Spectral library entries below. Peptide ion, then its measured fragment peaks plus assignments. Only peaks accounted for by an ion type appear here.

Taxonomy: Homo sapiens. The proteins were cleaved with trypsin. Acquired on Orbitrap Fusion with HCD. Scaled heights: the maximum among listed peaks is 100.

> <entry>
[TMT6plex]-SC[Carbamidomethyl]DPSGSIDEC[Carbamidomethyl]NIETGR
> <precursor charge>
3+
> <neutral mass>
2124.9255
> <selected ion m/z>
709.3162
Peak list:
133.043 | 10 imm C(cam)
158.093 | 5 y1-NH3
173.128 | 8 int SI-CO
175.119 | 16 y1
201.123 | 4 int SI
217.082 | 4 int DE-CO
229.117 | 4 int ID
230.170 | 33 cleaved tag
232.140 | 12 y2
245.077 | 7 int DE
275.081 | 7 int C[Carbamidomethyl]N
316.158 | 4 y3-NH3
317.202 | 5 b1
333.187 | 24 y3
444.220 | 4 y4-H2O
449.239 | 3 a2
462.230 | 24 y4
477.235 | 9 b2
575.315 | 12 y5
592.259 | 100 b3
672.330 | 3 y6-NH3
689.357 | 19 y6
776.345 | 14 b5
833.365 | 19 b6
849.388 | 17 y7
892.402 | 13 a7
902.386 | 27 b7-H2O
920.398 | 26 b7
960.413 | 7 y8-H2O
978.429 | 18 y8
1033.491 | 3 b8
1076.433 | 5 y9-NH3
1093.457 | 36 y9
1148.512 | 6 b9
1206.543 | 3 y10
Certainty: 0.99

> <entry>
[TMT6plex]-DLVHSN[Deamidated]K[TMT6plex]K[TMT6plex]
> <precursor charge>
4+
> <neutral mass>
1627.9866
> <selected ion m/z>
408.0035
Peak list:
225.097 | 8 int HS
230.169 | 37 cleaved tag
340.126 | 3 int HSN[Deamidated]
345.196 | 58 b1
347.706 | 9 b4^2
358.222 | 19 y5^3
367.269 | 72 y2^2
376.275 | 21 y1
391.224 | 7 b5^2
403.501 | 13 parent-H2O^4
403.748 | 9 parent-NH3^4
416.273 | 3 y3-NH3^2
424.783 | 28 y3^2
430.284 | 28 a2
439.731 | 6 b6-H2O^2
448.738 | 4 b6^2
458.279 | 95 b2
468.298 | 100 y4^2
527.823 | 6 y5-H2O^2
529.354 | 19 a3
536.827 | 25 y5^2
557.347 | 79 b3
560.325 | 3 int SN[Deamidated]K[TMT6plex]
Certainty: 0.99